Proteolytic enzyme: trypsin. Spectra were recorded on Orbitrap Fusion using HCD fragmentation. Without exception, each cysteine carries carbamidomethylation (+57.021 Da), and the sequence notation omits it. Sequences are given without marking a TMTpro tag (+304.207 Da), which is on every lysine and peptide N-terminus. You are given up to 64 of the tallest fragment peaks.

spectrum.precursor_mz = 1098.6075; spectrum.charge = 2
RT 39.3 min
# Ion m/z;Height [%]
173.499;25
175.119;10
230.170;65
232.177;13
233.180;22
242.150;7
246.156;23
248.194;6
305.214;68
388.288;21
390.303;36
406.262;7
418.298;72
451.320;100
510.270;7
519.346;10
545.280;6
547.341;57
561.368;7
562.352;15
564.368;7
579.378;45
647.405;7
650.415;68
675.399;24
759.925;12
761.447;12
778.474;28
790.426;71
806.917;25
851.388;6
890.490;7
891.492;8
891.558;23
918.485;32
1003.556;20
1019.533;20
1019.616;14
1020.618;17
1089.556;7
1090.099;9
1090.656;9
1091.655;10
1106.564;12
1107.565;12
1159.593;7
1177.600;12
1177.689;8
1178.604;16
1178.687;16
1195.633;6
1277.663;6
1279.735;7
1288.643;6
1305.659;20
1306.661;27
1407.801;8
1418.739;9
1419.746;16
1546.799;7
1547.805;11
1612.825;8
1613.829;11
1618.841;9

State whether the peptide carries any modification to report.
No modification to report.

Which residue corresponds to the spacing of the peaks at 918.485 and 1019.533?
The observed gap, 101.048, agrees with the residue mass of threonine (T), 101.048.

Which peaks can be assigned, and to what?
242.150  QL internal
305.214  intact tag
390.303  a1+
418.298  b1+
451.320  y1+
519.346  a2+
547.341  b2+
561.368  y2-H2O+
562.352  y2-NH3+
579.378  y2+
647.405  a3+
650.415  y3+
675.399  b3+
761.447  y4-NH3+
778.474  y4+
790.426  b4+
890.490  a5+
891.558  y5+
918.485  b5+
1019.533  b6+
1019.616  y6+
1020.618  y6+ 13C
1090.099  prec-NH3++
1090.656  y7+
1091.655  y7+ 13C
1106.564  b7+
1107.565  b7+ 13C
1159.593  b8-H2O+
1177.600  b8+
1177.689  y8+
1178.604  b8+ 13C
1277.663  a9+
1288.643  b9-NH3+
1305.659  b9+
1306.661  b9+ 13C
1418.739  b10+
1546.799  b11+
1547.805  b11+ 13C

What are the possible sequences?
LEQDQTSAQLQAQK (very high)

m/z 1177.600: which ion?
m/z 1177.600: b8+, the first 8 residues (LEQDQTSA), charge 1+.

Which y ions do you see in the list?
y1, y2, y3, y4, y5, y6, y7 and y8.

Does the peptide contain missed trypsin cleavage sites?
No missed cleavages.

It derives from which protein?
Dystonin (Dst, A0A8I5ZQD4), residues 5952 to 5965 (other genes whose proteins hold it: 1).